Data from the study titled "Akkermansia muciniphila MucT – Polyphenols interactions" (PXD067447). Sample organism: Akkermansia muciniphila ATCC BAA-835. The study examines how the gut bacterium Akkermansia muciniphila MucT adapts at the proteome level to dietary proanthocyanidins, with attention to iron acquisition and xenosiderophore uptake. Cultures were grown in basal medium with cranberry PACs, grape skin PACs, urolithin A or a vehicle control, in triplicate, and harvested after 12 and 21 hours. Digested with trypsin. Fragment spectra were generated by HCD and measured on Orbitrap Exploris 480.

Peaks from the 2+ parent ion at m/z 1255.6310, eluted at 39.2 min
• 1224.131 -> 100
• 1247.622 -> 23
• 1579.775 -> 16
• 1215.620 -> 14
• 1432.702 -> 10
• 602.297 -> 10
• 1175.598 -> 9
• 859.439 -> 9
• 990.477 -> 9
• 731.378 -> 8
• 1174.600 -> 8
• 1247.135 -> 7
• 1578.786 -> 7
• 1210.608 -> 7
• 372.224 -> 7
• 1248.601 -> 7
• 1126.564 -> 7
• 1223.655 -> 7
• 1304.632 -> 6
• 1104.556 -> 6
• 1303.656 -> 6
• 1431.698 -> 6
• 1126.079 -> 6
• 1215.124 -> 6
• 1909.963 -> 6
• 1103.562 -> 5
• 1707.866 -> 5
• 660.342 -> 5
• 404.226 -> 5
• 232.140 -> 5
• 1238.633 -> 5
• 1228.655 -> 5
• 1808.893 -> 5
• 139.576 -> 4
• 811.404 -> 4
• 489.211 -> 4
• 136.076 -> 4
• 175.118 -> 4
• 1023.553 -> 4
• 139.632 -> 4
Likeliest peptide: M[Oxidation]LNNLTTKFQEALMQAQQTAGR (99%)
Mods: oxidation on M1 | Precursor error: +2.3 ppm | Matched intensity: 28% | Bonds covered: 12 of 21 | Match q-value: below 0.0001 | From protein: Chaperone protein ClpB (clpB, B2UQD4) | Observed mass: 2509.247 Da | Order not fixed by the main ion series: M1-N4, T6-F9, Q10-E11, T19-A20
Marked peaks: {"y1 +R": 175.118, "y2 +G": 232.140, "y4 +TA": 404.226, "y6 +QQ": 660.342, "y7 +A": 731.378, "y8 +Q": 859.439, "y9 +M": 990.477, "y10 +L": 1103.562, "y11 +A": 1174.600, "y13 +QE": 1431.698, "b4": 489.211, "b5 +L": 602.297, "y10+i": 1104.556, "y11+i": 1175.598, "y13+i": 1432.702}